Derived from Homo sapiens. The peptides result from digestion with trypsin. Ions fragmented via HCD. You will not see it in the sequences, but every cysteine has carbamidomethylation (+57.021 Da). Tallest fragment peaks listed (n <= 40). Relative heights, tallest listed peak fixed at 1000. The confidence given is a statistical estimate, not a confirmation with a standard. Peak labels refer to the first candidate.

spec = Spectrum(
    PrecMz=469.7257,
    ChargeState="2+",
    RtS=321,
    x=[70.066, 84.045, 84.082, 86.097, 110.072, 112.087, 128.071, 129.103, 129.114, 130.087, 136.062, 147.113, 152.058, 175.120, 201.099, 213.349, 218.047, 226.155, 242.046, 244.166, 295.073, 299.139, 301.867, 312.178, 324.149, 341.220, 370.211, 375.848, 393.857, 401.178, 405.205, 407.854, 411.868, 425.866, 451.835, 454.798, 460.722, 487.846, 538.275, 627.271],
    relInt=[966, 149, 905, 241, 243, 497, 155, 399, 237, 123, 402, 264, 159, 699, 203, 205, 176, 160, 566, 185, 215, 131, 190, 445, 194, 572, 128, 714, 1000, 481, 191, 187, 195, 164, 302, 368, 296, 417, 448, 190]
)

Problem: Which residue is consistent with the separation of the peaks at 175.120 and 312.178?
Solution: A gap of 137.058 fits histidine (H), residue mass 137.059.

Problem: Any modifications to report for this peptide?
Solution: Nope.

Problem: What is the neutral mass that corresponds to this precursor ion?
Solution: A neutral mass of 937.437 Da follows from (m/z − 1.00728) × 2.

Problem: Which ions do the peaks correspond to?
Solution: 70.066 immonium P, 84.045 immonium E-H2O, 110.072 immonium H, 112.087 immonium R-NH3, 129.114 immonium R, 175.120 y1, 312.178 y2, 401.178 b3, 405.205 y6(2+), 460.722 precursor-H2O(2+), 538.275 y4, 627.271 b5

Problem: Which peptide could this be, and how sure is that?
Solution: ERDPEHR
Reliability: good, 85%

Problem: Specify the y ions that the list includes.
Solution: y1, y2, y4 and y6.

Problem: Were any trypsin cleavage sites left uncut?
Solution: Total missed: 1 (after R2).